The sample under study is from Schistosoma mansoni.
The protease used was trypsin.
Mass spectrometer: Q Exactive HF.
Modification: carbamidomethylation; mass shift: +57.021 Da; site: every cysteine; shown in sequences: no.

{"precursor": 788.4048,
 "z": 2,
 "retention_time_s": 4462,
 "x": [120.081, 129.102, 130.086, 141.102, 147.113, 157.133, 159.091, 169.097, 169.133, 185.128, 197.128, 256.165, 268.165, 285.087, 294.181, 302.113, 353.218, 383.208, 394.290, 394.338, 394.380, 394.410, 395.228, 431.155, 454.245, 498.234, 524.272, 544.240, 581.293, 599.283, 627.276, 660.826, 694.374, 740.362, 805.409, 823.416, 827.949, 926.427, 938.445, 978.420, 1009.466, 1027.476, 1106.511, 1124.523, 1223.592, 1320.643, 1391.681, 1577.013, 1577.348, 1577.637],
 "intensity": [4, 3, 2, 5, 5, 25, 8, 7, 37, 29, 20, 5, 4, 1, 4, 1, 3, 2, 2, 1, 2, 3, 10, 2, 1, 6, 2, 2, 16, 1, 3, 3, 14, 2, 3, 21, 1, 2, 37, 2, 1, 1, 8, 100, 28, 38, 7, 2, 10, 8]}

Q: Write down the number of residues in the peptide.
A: 14 amino acid residues.

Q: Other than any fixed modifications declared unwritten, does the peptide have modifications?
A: No, none to report.

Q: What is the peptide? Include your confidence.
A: ALAPVWDELGETFK
Confidence in the match: 99%
Could also be: none found

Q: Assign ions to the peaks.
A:
imm F: 120.081
y1-H2O: 129.102
y1-NH3: 130.086
int. AP-CO: 141.102
y1: 147.113
a2: 157.133
imm W: 159.091
int. AP: 169.097
int. PV-CO: 169.133
b2: 185.128
int. PV: 197.128
b3: 256.165
int. APV: 268.165
y2: 294.181
int. WD: 302.113
b4: 353.218
int. PVW: 383.208
y3: 395.228
int. WDE: 431.155
int. APVW: 454.245
int. PVWD: 498.234
y4: 524.272
int. WDEL: 544.240
y5: 581.293
int. PVWDE: 627.276
y11^2: 660.826
y6: 694.374
int. PVWDEL: 740.362
y7-H2O: 805.409
y7: 823.416
y8: 938.445
y9-H2O: 1106.511
y9: 1124.523
y10: 1223.592
y11: 1320.643
y12: 1391.681

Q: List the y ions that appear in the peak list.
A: y1, y2, y3, y4, y5, y6, y7, y8, y9, y10, y11 and y12.

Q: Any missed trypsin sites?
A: None.

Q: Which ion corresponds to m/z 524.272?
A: For m/z 524.272, the assignment is y4: the last 4 residues (ETFK), charge 1+.

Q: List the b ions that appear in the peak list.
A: b2, b3 and b4.